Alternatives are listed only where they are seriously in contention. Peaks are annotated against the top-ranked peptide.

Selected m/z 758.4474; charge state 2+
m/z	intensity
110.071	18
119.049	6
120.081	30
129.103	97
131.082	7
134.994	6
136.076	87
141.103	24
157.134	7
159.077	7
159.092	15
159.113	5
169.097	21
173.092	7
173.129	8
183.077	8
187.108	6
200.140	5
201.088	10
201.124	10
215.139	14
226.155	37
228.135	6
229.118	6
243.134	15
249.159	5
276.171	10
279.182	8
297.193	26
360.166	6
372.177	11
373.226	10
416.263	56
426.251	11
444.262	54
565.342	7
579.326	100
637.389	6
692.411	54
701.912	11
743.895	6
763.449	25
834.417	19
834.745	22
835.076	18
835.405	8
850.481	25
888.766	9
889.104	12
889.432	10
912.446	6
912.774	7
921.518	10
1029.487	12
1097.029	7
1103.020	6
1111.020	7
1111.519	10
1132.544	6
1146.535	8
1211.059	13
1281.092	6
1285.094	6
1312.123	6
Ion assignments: 637.389 y10++, 701.912 y11++, 243.134 b2, 372.177 b3, 579.326 b9++, 228.135 y2-H2O, 229.118 y2-NH3, 215.139 a2, 120.081 immonium F
Call: LEELQKRFILNL
Assignment confidence: 0.85
Alternative assignments: anything else 0.15
Molecular formula: C70H118N18O19
Mass error: -1.2 ppm
Explained intensity: 18%
Cleavages seen: 4 of 11
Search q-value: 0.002
Protein match: Proteasome subunit beta type-2 (PSMB2, P49721)
Species: Homo sapiens
Precursor neutral mass: 1514.880 Da

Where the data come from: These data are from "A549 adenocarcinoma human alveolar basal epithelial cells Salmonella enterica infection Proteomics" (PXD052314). Species listed for the study: Escherichia coli and Homo sapiens. The study asks whether proteasome-derived peptides act as antimicrobial defense peptides and how proteasome composition changes during bacterial infection. A549 lung epithelial cells were infected with Salmonella enterica for 1 or 4 hours in triplicate and analysed by whole-cell shotgun proteomics, peptidomics of proteasome-derived peptides (MAPP) and proteasome pull-down proteomics. Conditions of this sample: strain: A549; material: cells. No protease was used to prepare these peptides. The fragmentation method was HCD, and the measurements were made on Orbitrap Exploris 480.